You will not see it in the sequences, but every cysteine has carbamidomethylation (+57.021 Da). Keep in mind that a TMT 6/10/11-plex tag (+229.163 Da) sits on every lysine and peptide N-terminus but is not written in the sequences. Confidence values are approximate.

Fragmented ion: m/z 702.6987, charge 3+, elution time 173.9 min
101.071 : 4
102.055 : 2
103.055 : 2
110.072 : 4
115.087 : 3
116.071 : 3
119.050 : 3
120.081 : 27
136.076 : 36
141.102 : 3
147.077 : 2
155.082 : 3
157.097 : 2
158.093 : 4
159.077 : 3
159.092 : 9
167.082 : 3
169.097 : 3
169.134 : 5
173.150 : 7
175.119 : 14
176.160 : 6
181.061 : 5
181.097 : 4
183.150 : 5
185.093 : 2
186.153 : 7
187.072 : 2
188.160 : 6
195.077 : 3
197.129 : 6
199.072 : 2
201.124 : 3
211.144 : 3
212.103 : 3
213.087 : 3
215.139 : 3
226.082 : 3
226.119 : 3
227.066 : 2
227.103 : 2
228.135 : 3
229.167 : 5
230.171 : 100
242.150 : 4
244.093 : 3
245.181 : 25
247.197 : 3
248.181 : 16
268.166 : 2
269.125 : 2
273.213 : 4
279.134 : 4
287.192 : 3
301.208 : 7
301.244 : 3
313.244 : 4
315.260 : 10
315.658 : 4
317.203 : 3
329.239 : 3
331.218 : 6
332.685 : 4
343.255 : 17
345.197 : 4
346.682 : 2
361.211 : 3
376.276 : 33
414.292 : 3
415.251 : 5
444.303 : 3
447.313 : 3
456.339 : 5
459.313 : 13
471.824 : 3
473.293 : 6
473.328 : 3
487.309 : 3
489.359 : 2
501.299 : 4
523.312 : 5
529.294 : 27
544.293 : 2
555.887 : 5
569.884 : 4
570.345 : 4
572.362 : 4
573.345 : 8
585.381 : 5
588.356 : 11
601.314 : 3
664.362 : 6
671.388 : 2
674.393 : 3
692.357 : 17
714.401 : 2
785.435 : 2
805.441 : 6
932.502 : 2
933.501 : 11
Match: ANNYLQIFNM(ox)EM(ox)K (0.99)
Modified residues: oxidation on M10 and oxidation on M12 | Formula: C87[13C]8H150N20[15N]2O27S2 | Calculated monoisotopic mass: 2105.0691 Da | Mass error: +2.4 ppm | Bond coverage: 8 of 12 | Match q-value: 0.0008 | Observed mass: 2105.074 Da | Residues the ladder does not order: I7-E11
Interpreted peaks:
101.071: imm. Q
102.055: imm. E
120.081: imm. F
136.076: imm. Y
230.171: whole tag
273.213: a1
301.208: b1
376.276: y1
415.251: b2
459.313: y2-CH4SO
501.299: a3
523.312: y2
529.294: b3
588.356: y3-CH4SO
664.362: a4
692.357: b4
805.441: b5
933.501: b6

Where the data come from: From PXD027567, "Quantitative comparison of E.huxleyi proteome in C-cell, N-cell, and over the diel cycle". Sample origin: Emiliania huxleyi. Digestion enzyme: trypsin. Fragment spectra were generated by HCD and measured on Q Exactive HF.